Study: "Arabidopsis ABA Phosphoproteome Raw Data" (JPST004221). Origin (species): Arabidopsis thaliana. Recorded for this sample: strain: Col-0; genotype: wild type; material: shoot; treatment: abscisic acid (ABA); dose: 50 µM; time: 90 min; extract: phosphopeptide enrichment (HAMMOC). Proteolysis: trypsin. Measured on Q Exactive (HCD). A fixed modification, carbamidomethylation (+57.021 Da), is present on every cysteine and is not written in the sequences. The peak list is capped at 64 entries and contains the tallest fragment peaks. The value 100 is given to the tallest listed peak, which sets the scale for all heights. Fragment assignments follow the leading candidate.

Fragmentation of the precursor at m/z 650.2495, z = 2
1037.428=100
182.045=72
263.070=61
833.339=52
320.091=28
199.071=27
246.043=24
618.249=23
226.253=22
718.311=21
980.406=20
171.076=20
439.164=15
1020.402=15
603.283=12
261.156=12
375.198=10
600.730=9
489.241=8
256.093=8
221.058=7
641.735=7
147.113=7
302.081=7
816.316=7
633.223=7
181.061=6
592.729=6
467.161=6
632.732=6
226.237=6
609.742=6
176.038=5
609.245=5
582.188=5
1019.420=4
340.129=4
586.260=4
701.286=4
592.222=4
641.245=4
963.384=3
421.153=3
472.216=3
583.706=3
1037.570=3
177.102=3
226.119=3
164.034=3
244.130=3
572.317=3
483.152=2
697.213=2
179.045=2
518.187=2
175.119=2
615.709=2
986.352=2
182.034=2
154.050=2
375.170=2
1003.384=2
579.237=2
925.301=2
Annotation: 147.113 = y1, 199.071 = b2-CH4SO, 244.130 = y2-NH3, 256.093 = b3-CH4SO, 261.156 = y2, 263.070 = b2, 302.081 = b3-H2O, 320.091 = b3, 375.198 = y3, 439.164 = a4, 467.161 = b4, 472.216 = y4-NH3, 489.241 = y4, 518.187 = b5-CH4SO, 582.188 = b5, 586.260 = y5-NH3, 603.283 = y5, 618.249 = precursor-CH4SO^2+, 641.245 = precursor-H2O^2+, 641.735 = precursor-NH3^2+, 697.213 = b6, 701.286 = y6-NH3, 718.311 = y6, 816.316 = y7-NH3, 833.339 = y7, 925.301 = b8, 963.384 = y8-NH3, 980.406 = y8, 1019.420 = y9-H2O, 1020.402 = y9-NH3, 1037.428 = y9
Best hit: DM[Oxidation]GFDDNNNNK (99%)
PTMs: oxidation on M2
Molecular formula: C50H74N16O23S
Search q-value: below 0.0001
Protein's organism: Arabidopsis thaliana
Observed mass: 1298.484 Da